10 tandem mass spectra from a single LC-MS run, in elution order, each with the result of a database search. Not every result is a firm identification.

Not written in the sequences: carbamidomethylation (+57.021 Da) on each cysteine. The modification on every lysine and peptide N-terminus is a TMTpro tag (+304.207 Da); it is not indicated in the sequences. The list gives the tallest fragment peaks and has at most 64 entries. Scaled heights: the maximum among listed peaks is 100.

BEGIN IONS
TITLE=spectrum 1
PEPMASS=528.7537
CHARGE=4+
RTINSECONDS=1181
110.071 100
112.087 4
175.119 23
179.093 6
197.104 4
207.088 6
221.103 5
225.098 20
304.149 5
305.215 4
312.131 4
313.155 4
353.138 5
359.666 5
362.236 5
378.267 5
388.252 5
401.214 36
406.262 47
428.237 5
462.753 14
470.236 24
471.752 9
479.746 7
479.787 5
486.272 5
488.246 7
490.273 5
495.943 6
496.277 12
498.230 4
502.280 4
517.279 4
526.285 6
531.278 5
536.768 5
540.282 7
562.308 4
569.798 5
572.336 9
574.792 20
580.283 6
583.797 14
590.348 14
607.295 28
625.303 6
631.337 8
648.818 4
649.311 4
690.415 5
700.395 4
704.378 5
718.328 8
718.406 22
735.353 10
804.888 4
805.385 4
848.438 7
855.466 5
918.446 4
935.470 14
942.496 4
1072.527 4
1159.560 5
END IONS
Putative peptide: TPSQHSHSIQHS(+79.97)PER, probability 98%
Ion assignments: 110.07: imm(H); 112.09: imm(R-NH3); 175.12: y1+; 197.10: int. HS-CO; 207.09: int. HS-H2O; 225.10: int. HS; 304.15: y5-H3PO4++; 305.22: intact tag; 312.13: int. SHS; 353.14: y5++; 378.27: a1+; 401.21: y3+; 406.26: b1+; 428.24: b5++; 470.24: y4-H3PO4+; 471.75: b6++; 531.28: b7-H2O++; 536.77: y9-H3PO4++; 540.28: b7++; 572.34: b3-H2O+; 574.79: b8-H2O++; 580.28: y10-H3PO4++; 583.80: b8++; 590.35: b3+; 607.30: y5-H3PO4+; 631.34: b9-H2O++; 648.82: y11-H3PO4++; 690.42: a4+; 700.40: b4-H2O+; 718.41: b4+; 735.35: y6-H3PO4+; 804.89: y14-H3PO4++; 805.39: y14-H3PO4++ 13C; 848.44: y7-H3PO4+; 855.47: b5+; 935.47: y8-H3PO4+; 942.50: b6+; 1072.53: y9-H3PO4+; 1159.56: y10-H3PO4+

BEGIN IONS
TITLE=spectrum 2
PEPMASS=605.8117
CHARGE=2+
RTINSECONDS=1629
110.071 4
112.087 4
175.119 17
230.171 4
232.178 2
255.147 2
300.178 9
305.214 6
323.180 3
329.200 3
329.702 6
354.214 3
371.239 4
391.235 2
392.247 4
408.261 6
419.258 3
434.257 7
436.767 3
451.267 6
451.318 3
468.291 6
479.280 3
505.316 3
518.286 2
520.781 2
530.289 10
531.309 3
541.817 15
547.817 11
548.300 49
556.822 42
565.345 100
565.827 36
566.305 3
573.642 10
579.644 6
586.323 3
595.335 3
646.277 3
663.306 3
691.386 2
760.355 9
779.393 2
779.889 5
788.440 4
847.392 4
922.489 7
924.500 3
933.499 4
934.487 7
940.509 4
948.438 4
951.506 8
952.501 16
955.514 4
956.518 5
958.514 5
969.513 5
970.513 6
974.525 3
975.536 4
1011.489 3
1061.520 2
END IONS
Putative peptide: SSS(+79.97)PPPVR, probability 98%
Ion assignments: 112.09: imm(R-NH3); 175.12: y1+; 305.21: intact tag; 354.21: y3-NH3+; 371.24: y3+; 391.24: int. PPPV; 392.25: b1+; 451.27: y4-NH3+; 468.29: y4+; 479.28: b2+; 548.30: b3-H3PO4+; 556.82: p-H3PO4++; 565.35: y5+; 646.28: b3+

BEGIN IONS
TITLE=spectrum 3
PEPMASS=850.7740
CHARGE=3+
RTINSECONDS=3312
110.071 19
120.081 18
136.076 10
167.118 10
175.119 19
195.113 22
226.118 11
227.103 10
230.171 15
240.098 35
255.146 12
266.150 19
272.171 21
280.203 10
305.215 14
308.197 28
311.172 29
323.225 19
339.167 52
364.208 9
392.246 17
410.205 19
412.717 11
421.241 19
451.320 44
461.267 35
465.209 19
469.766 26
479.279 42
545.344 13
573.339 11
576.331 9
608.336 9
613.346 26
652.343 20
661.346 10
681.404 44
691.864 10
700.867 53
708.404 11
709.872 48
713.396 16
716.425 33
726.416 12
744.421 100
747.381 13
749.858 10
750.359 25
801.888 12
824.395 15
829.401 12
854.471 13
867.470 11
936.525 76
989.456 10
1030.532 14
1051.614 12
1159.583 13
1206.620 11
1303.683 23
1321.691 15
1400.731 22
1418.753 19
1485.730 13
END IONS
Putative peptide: SSPPAPPLPPGSGS(+79.97)PGTPQALPR isolated at M+1, probability 85%; or SSPPAPPLPPGS(+79.97)GSPGTPQALPR isolated at M+1, probability 10%
The doubt is over which residue is modified.
Ion assignments under the best match: 167.12: int. PP-CO; 175.12: y1+; 195.11: int. PP; 226.12: int. PQ; 255.15: y2-NH3+; 266.15: int. PPA; 272.17: y2+; 305.22: intact tag; 308.20: int. PPL; 339.17: int. PPGS; 392.25: b1+; 461.27: b2-H2O+; 479.28: b2+; 573.34: int. PPAPPL; 576.33: b3+; 652.34: y14-H3PO4++; 681.40: y6+; 700.87: y15-H3PO4++; 716.43: a5+; 726.42: b5-H2O+; 744.42: b5+; 749.86: y15++; 750.36: y15++ 13C; 936.53: y9+; 1051.61: b8+; 1206.62: y13-H3PO4+; 1303.68: y14-H3PO4+; 1400.73: y15-H3PO4+

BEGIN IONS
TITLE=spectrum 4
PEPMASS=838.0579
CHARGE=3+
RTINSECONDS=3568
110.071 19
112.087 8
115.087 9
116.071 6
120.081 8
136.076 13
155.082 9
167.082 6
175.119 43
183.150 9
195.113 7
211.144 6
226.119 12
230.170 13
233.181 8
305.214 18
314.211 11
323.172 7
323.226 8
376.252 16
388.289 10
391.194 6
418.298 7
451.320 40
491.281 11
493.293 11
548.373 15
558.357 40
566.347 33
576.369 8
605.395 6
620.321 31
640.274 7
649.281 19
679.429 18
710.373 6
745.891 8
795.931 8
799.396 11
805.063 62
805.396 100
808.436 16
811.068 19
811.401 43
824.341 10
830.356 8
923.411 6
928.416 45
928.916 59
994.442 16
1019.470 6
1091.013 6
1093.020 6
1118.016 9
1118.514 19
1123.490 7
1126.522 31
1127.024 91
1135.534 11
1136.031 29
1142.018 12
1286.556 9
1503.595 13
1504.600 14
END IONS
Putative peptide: ALS(+79.97)PVRGCYEAVCCLSER isolated at M+1, probability 99%
Ion assignments: 112.09: imm(R-NH3); 136.08: imm(Y); 175.12: y1+; 305.21: intact tag; 376.25: b1+; 391.19: y3+; 558.36: b3-H3PO4+; 710.37: b10-H3PO4++; 745.89: b11-H3PO4++; 805.06: p-H3PO4+++; 805.40: p-H3PO4+++ 13C; 824.34: y6+; 830.36: y13++; 923.41: y7+; 928.42: y15++; 928.92: y15++ 13C; 994.44: y8+; 1019.47: y17-H3PO4++; 1123.49: y9+; 1286.56: y10+; 1503.60: y12+; 1504.60: y12+ 13C

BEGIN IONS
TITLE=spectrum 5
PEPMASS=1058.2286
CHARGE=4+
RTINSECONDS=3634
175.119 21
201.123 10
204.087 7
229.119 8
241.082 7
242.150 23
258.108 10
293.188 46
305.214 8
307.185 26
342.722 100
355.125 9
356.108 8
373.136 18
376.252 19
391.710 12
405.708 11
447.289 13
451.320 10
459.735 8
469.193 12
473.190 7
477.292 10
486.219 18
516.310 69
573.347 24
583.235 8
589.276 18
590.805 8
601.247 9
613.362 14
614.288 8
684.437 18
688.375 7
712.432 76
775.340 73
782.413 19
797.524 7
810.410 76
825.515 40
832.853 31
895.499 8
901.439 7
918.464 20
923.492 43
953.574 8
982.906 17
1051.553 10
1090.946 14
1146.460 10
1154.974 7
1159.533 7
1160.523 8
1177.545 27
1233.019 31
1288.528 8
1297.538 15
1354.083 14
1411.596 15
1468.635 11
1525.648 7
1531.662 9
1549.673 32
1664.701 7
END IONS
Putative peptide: AAS(+79.97)PVLQEDIDIEGVQSEGQDN(+0.98)GAEDSGDTEDELRR, probability 90%
Ion assignments: 175.12: y1+; 201.12: int. DI-CO; 229.12: int. DI; 242.15: int. LQ; 258.11: int. QE; 305.21: intact tag; 355.13: int. QED-H2O; 373.14: int. QED; 376.25: b1+; 447.29: b2+; 459.74: y7++; 473.19: int. EDID; 486.22: int. LQED; 516.31: b3-H3PO4+; 573.35: y4+; 589.28: y10++; 613.36: b4-H3PO4+; 614.29: b3+; 688.38: y5+; 712.43: b5-H3PO4+; 775.34: y14++; 782.41: a5+; 810.41: b5+; 825.52: b6-H3PO4+; 832.85: y15++; 895.50: a6+; 901.44: y7-NH3+; 918.46: y7+; 923.49: b6+; 953.57: b7-H3PO4+; 982.91: y18++; 1051.55: b7+; 1090.95: y20++; 1146.46: y21-NH3++; 1154.97: y21++; 1159.53: y10-H2O+; 1160.52: y10-NH3+; 1177.55: y10+; 1233.02: y23++; 1288.53: y24-H2O++; 1297.54: y24++; 1354.08: y25++; 1411.60: y26++; 1525.65: y28++; 1531.66: y14-H2O+; 1549.67: y14+; 1664.70: y15+

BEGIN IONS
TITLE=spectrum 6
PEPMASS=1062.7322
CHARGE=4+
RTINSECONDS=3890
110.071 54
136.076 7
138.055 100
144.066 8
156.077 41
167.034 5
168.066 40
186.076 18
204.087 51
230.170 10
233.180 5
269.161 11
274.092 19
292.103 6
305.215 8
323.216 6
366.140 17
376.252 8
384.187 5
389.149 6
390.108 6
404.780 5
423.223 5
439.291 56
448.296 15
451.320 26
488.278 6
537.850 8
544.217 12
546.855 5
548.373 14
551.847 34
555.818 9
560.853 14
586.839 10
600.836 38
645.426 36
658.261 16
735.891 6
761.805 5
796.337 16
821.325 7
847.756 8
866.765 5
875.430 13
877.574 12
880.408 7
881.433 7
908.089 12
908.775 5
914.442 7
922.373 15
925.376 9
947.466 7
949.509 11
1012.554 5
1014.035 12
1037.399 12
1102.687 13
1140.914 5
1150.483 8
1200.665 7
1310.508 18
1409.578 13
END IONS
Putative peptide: AKS(+79.97)PQPPVEEEDEHFDDTVVCLDTYNCDLH, probability 99%
Ion assignments: 110.07: imm(H); 136.08: imm(Y); 156.08: y1+; 269.16: y2+; 305.22: intact tag; 376.25: b1+; 384.19: y3+; 389.15: int. CLD; 390.11: int. NCD; 404.78: b2++; 423.22: int. PPVE; 439.29: b3-H3PO4++; 488.28: b3++; 544.22: y4+; 551.85: b5-H3PO4++; 600.84: b5++; 658.26: y5+; 821.33: y6+; 877.57: b3-H3PO4+; 880.41: b17+++; 922.37: y7+; 949.51: b12-H3PO4++; 1014.04: b13-H3PO4++; 1037.40: y8+; 1102.69: b5-H3PO4+; 1150.48: y9+; 1200.67: b5+; 1310.51: y10+; 1409.58: y11+

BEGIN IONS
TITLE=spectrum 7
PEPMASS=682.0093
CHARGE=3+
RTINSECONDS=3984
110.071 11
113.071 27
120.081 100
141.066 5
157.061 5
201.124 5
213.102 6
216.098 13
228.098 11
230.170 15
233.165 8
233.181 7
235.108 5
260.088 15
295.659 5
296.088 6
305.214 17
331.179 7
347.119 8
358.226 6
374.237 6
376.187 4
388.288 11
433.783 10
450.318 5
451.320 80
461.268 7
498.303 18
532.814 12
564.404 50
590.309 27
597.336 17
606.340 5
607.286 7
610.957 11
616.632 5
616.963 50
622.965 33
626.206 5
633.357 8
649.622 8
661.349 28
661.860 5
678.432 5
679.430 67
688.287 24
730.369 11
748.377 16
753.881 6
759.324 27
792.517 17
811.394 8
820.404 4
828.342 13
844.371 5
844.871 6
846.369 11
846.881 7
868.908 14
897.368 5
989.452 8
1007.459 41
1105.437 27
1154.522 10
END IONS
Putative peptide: S(+79.97)SEASSGDFLDLK, probability 80%; or SS(+79.97)EASSGDFLDLK, probability 20%
The doubt is over which residue is modified.
Ion assignments under the best match: 120.08: imm(F); 260.09: int. SGD; 305.21: intact tag; 347.12: int. SSGD; 376.19: int. DFL; 451.32: y1+; 461.27: b2-H3PO4+; 564.40: y2+; 590.31: b3-H3PO4+; 661.35: b4-H3PO4+; 679.43: y3+; 688.29: b3+; 748.38: b5-H3PO4+; 759.32: b4+; 792.52: y4+; 828.34: b5-H2O+; 1007.46: b8-H3PO4+; 1105.44: b8+; 1154.52: b9-H3PO4+

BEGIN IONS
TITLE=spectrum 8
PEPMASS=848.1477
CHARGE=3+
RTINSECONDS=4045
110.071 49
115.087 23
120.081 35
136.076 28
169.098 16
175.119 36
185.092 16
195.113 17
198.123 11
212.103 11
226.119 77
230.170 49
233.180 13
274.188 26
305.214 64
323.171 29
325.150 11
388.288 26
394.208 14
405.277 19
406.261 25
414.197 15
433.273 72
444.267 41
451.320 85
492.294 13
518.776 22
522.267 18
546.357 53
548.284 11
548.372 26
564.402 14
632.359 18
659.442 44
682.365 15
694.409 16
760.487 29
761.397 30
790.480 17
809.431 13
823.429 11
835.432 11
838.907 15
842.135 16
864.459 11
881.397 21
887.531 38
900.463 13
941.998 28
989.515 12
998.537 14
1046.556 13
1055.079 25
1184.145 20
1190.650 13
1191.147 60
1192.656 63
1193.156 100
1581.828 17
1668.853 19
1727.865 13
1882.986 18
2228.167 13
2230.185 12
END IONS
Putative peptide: QLLTLSSELSQARDENK isolated at M+2, probability 90%
Ion assignments: 305.21: intact tag; 405.28: a1+; 433.27: b1+; 451.32: y1+; 546.36: b2+; 659.44: b3+; 694.41: y3+; 760.49: b4+; 809.43: y4+; 989.52: y15-NH3++

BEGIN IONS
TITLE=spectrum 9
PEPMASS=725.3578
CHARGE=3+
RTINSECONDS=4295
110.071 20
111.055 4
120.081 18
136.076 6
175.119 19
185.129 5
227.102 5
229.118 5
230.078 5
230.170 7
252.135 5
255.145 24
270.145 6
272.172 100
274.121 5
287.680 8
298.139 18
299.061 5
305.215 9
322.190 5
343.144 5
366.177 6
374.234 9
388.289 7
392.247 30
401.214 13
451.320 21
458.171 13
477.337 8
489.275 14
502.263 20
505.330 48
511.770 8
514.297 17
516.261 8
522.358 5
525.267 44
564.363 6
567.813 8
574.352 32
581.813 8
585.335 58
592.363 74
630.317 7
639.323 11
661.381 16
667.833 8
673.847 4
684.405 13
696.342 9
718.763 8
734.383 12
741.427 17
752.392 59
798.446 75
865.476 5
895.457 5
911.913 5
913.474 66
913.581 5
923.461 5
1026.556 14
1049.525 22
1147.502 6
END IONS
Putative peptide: SLSCLS(+79.97)DLDGGVALEPR isolated at M+1, probability 99%
Ion assignments: 175.12: y1+; 185.13: int. AL; 227.10: int. EP; 229.12: int. DL; 230.08: int. DGG; 255.15: y2-NH3+; 272.17: y2+; 274.12: int. CL; 305.22: intact tag; 392.25: b1+; 401.21: y3+; 477.34: a2+; 505.33: b2+; 514.30: y4+; 564.36: a3+; 574.35: b3-H2O+; 585.34: y5+; 592.36: b3+; 684.41: y6+; 734.38: b4-H2O+; 741.43: y7+; 752.39: b4+; 798.45: y8+; 865.48: b5+; 895.46: y9-H2O+; 913.47: y9+; 1026.56: y10+; 1049.53: b7-H3PO4+; 1147.50: b7+

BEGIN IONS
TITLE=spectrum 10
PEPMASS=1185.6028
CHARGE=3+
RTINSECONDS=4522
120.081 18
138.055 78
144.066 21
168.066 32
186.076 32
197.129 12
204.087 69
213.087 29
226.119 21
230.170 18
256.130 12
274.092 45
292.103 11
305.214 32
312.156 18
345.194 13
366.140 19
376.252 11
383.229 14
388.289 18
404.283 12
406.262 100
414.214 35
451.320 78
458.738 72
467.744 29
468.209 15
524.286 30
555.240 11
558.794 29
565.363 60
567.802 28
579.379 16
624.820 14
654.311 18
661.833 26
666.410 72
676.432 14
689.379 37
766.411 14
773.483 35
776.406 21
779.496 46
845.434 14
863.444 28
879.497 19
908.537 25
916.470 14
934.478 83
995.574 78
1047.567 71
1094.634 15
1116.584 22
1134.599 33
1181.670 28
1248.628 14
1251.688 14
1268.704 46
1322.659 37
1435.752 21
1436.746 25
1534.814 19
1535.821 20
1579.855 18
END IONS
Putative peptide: TPGESSAISMGIVSVSS(+79.97)PDVSSVSELTNK isolated at M+1, probability 75%; or TPGESSAISMGIVSVS(+79.97)SPDVSSVSELTNK isolated at M+1, probability 15%; or TPGESSAISMGIVS(+79.97)VSSPDVSSVSELTNK isolated at M+1, probability 10%
The doubt is over which residue is modified.
Ion assignments under the best match: 213.09: int. PD; 305.21: intact tag; 312.16: int. PDV; 406.26: b1+; 451.32: y1+; 565.36: y2+; 666.41: y3+; 689.38: b4+; 776.41: b5+; 779.50: y4+; 845.43: b6-H2O+; 863.44: b6+; 908.54: y5+; 916.47: b7-H2O+; 934.48: b7+; 995.57: y6+; 1047.57: b8+; 1094.63: y7+; 1134.60: b9+; 1181.67: y8+; 1251.69: y9-NH3+; 1268.70: y9+; 1322.66: b11+; 1435.75: b12+; 1436.75: b12+ 13C; 1534.81: b13+; 1535.82: b13+ 13C; 1579.86: y12+

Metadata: The sample comes from Homo sapiens. CSK lysis, reduction/alkylation, LysC/trypsin digestion, TMTpro 16plex labelling, pooling, high pH reversed-phase fractionation, Fe-NTA phosphopeptide enrichment; nanoLC on Aurora C18, 100 min gradient, Orbitrap Exploris 480 turboTMTpro, HCD. Sample details: strain: HEC-50B; material: cells; time: 12 days culture; extract: phosphopeptides (Fe-NTA enrichment); mixed conditions: wild type and MAPK14 knockout, 2D monolayer and 3D spheroid; fraction: 1. Cleaved with trypsin. Spectra were recorded on Orbitrap Exploris 480 using HCD fragmentation.